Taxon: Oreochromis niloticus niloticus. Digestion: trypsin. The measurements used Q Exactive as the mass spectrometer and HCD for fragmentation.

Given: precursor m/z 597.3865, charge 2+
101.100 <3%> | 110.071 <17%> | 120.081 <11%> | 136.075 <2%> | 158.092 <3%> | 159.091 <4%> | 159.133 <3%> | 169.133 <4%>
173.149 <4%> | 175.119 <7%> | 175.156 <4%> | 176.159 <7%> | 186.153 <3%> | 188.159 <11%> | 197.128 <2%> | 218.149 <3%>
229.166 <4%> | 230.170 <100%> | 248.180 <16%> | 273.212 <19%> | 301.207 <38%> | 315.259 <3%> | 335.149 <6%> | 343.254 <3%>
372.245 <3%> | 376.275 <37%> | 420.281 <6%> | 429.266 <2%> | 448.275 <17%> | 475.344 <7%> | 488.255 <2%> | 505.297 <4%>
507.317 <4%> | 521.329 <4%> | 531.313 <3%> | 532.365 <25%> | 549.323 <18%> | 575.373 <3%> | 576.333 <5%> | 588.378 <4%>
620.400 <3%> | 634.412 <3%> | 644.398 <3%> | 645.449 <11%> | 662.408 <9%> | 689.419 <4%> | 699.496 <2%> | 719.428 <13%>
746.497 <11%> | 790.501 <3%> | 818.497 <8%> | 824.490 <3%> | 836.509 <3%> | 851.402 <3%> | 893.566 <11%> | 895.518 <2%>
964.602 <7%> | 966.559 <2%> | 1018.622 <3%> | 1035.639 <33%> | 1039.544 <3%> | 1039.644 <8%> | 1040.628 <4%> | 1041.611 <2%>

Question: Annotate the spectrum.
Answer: y1 +K[+229.1629] = 376.275 | y2 +V = 475.344 | y3 +G = 532.365 | y4 +L = 645.449 | y5 +T = 746.497 | y6 +F = 893.566 | b1 +[+229.1629]-A = 301.207 | b2 +F = 448.275 | b3 +T = 549.323 | b4 +L = 662.408 | b5 +G = 719.428 | b6 +V = 818.497 | b3-H2O = 531.313 | b4-H2O = 644.398 | a1 = 273.212 | a2 = 420.281 | a3 = 521.329 | a4 = 634.412 | a6 = 790.501 | precursor-H2O++ = 588.378 | Imm-F = 120.081 | intact tag = 230.170

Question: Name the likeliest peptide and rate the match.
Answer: [+229.1629]-AFTLGVK[+229.1629] [0.99]

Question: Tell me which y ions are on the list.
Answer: y1, y2, y3, y4, y5 and y6.

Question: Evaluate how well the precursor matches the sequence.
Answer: m/z calculated: 597.3865. Resulting error: -0.1 ppm.

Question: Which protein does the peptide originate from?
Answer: Elongation factor 1-alpha (EF-1a, Q8UW60), residues 140 to 146; the same sequence is also encoded elsewhere (other genes: 1).